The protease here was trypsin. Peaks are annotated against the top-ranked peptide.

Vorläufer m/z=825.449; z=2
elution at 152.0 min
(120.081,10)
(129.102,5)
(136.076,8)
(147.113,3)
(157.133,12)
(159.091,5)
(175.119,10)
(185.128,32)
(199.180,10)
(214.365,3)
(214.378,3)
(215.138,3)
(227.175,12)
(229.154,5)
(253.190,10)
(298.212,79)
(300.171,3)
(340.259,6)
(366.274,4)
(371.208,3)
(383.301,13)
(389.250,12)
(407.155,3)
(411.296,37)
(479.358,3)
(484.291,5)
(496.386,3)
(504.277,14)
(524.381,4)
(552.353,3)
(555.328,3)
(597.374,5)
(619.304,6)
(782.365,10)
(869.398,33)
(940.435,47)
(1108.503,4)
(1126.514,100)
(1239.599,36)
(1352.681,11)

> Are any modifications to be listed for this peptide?
No modifications to list.

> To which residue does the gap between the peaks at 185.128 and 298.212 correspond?
The gap comes to 113.084. The residue that fits is leucine or isoleucine (L/I), residue mass 113.084.

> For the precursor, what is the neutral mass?
1648.883 Da, the result of (m/z minus 1.00728) times 2.

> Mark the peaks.
immonium Y (136.076), a2 (157.133), immonium W (159.091), y1 (175.119), b2 (185.128), int LL-CO (199.180), int TI (215.138), int LL (227.175), b3 (298.212), int IW (300.171), int LLL (340.259), int IWA (371.208), a4 (383.301), y3 (389.250), b4 (411.296), int LIWA (484.291), a5 (496.386), y4 (504.277), b5 (524.381), y5 (619.304), y6 (782.365), y7 (869.398), y8 (940.435), y9-H2O (1108.503), y9 (1126.514), y10 (1239.599), y11 (1352.681)

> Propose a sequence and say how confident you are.
1. ALLLIWASYDDTIR: near certain